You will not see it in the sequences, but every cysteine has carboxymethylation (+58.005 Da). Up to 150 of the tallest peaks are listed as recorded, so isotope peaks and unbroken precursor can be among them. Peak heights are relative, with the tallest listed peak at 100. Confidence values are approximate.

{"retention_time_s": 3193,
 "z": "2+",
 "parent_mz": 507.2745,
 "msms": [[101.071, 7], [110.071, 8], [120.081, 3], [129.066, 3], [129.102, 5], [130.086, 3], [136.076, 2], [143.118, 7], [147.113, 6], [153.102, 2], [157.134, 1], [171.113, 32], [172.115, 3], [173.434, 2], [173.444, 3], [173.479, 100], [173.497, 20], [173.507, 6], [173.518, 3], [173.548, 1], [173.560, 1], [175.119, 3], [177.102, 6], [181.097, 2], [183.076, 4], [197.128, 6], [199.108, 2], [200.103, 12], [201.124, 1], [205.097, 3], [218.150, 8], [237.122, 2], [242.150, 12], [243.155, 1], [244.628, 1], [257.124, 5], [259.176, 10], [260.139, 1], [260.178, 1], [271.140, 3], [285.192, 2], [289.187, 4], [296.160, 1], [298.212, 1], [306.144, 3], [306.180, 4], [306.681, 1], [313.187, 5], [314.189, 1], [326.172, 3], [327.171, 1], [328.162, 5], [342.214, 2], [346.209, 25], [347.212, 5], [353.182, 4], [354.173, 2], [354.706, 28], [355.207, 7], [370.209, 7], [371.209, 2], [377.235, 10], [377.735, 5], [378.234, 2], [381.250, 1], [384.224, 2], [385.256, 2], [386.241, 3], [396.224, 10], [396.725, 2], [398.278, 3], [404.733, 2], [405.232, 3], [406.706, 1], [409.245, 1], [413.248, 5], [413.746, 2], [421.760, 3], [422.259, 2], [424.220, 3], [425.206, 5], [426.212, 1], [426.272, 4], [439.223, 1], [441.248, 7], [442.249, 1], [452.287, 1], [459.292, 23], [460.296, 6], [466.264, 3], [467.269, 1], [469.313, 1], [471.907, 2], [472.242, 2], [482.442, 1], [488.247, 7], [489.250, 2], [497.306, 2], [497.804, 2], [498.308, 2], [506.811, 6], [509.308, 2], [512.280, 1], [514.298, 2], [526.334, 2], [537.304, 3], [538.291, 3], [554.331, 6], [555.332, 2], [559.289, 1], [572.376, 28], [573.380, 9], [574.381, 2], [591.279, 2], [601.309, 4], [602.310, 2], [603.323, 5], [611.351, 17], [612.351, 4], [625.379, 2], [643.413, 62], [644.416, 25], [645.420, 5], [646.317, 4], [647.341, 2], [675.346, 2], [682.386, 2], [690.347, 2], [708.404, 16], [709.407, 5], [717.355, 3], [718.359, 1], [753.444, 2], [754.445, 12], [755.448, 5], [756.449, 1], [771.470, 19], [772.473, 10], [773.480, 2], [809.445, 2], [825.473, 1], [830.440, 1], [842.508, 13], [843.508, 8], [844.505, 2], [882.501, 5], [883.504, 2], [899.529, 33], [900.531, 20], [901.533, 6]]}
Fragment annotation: 354.71: y6 2+ | 611.35: y5 | 708.40: y6 | 396.22: y7-H2O 2+ | 355.21: y6 2+ M+1 | 177.10: a2 | 709.41: y6 M+1 | 612.35: y5 M+1 | 306.18: y5 2+ | 175.12: y1 | 205.10: b2 | 306.14: b3 | 120.08: imm(F) | 405.23: y7 2+ | 385.26: y3 | 396.73: y7-H2O 2+ M+1 | 514.30: y4 | 809.45: y7 | 306.68: y5 2+ M+1
Proposed peptide: GFTPPEPLR
Estimated confidence: 0.90
Chemical formula: C47H72N12O13; Matched intensity: 13%; Bond coverage: 6 of 8; Measured neutral mass: 1012.534 Da; Order taken from the database: G1-F2, P7-L8
Probably mixed in: LGAQALLGAAK (2+), giving 147.11: y1 | 171.11: b2 | 218.15: y2 | 242.15: b3 | 289.19: y3 | 346.21: y4 | 370.21: b4 | 441.25: b5 | 459.29: y5 | 554.33: b6 | 572.38: y6 | 643.41: y7 | 771.47: y8 | 842.51: y9 | 899.53: y10

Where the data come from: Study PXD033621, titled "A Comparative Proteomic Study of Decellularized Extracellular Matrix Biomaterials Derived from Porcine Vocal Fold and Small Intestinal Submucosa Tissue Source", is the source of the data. Sample origin: Sus scrofa. The sample: material: vocal fold; treatment: decellularized. The protease used was trypsin. Instrument used: Orbitrap Fusion.